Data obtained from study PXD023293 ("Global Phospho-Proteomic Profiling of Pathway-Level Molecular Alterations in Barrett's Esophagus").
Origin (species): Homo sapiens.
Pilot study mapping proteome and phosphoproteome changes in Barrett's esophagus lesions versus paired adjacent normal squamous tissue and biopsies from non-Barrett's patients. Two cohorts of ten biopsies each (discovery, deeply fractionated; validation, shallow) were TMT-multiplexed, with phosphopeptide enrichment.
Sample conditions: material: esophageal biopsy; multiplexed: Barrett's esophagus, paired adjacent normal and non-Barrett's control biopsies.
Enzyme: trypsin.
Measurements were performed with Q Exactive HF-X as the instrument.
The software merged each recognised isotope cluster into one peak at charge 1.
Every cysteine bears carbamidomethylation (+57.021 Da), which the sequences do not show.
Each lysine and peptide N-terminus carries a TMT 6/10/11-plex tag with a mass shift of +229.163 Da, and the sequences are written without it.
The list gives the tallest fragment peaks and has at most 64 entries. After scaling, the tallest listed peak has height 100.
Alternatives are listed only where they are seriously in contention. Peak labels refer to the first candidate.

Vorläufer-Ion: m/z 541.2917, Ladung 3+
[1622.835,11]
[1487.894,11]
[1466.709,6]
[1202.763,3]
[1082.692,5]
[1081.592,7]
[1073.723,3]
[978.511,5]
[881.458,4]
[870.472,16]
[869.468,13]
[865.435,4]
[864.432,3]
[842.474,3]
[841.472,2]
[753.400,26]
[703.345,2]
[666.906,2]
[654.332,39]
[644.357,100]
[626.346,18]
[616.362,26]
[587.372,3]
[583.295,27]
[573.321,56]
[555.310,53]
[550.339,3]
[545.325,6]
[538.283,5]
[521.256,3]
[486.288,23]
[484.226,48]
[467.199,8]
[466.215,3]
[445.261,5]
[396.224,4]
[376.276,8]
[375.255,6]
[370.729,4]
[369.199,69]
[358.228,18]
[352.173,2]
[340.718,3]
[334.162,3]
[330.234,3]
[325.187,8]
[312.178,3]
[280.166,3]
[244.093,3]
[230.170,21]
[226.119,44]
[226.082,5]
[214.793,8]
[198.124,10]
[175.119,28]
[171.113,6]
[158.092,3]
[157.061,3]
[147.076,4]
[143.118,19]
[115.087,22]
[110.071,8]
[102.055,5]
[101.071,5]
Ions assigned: 101.07 (immonium Q); 110.07 (immonium H); 143.12 (int VA-CO); 158.09 (y1-NH3); 171.11 (int VA); 175.12 (y1); 198.12 (int PQ-CO); 226.12 (int PQ); 230.17 (whole tag); 312.18 (y2); 325.19 (int PQV); 330.23 (a1); 352.17 (y3-NH3); 358.23 (b1); 369.20 (y3); 396.22 (int APQV); 466.22 (y4-H2O); 467.20 (y4-NH3); 484.23 (y4); 486.29 (b2); 545.33 (a3); 555.31 (b3-H2O); 573.32 (b3); 583.30 (y5); 616.36 (a4); 626.35 (b4-H2O); 644.36 (b4); 654.33 (y6); 753.40 (y7); 841.47 (a6); 842.47 (a6 isotope); 864.43 (y8-NH3); 869.47 (b6); 881.46 (y8); 978.51 (y9)
Peptide call: QQSAPQVAVN[Deamidated]GHR
ID confidence: 0.99
PTMs: deamidation on N10
Error: -0.1 ppm
Intensity explained: 81%
Bond coverage: 12 of 12
Taxon: Homo sapiens
Measured neutral mass: 1620.853 Da
Order not fixed by the main ion series: none